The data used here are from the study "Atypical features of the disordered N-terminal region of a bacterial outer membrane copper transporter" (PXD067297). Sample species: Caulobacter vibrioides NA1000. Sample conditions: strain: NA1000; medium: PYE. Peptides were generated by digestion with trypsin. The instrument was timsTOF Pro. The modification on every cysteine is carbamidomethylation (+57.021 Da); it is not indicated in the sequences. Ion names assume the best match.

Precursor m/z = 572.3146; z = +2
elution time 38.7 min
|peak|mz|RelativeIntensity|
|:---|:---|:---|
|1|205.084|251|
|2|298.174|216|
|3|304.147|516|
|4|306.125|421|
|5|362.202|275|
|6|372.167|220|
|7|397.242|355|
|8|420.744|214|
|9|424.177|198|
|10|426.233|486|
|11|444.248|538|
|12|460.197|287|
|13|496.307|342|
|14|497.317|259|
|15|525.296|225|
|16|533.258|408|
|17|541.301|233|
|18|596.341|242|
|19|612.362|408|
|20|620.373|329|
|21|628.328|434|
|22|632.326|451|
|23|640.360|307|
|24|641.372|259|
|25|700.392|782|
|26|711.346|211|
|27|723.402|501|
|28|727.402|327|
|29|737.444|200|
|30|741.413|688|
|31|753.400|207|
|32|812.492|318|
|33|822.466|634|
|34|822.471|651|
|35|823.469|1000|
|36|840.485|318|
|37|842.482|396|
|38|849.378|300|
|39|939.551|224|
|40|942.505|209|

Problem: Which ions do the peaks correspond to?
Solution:
205.084,y2
298.174,int(PVT)
304.147,y3
426.233,b5-H2O
444.248,b5
541.301,b6
640.360,b7
700.392,y7
723.402,b8-H2O
741.413,b8
812.492,a9
822.471,b9-H2O
840.485,b9
939.551,b10

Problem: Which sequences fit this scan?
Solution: TTGALPVTVVGE
Assignment confidence: secure, 99%
Alternatives: none

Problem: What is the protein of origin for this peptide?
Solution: TonB-dependent outer membrane receptor (CCNA_01034, A0A0H3C8G9), residues 144 to 155.

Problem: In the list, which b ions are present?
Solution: b5, b6, b7, b8, b9 and b10.

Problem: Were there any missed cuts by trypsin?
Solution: None present.

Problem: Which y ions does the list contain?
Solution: y2, y3 and y7.